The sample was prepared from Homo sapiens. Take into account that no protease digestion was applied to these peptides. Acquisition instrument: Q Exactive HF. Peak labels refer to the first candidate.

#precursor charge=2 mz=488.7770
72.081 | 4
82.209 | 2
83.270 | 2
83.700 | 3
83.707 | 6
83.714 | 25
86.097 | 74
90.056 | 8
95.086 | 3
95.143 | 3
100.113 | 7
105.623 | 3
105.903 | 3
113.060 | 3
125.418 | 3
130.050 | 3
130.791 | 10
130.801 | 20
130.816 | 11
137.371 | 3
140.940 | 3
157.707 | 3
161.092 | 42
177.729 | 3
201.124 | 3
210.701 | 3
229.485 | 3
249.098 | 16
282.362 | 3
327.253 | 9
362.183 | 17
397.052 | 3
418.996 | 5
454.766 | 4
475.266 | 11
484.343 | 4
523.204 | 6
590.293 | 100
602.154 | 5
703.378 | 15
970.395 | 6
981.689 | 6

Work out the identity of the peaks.
90.056 (y1), 161.092 (y2), 249.098 (b2), 362.183 (b3), 475.266 (b4), 590.293 (b5), 703.378 (b6), 86.097 (Imm-L/I)

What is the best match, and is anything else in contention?
#1 [-17.0265]-QHLLDLIAA - high, 99%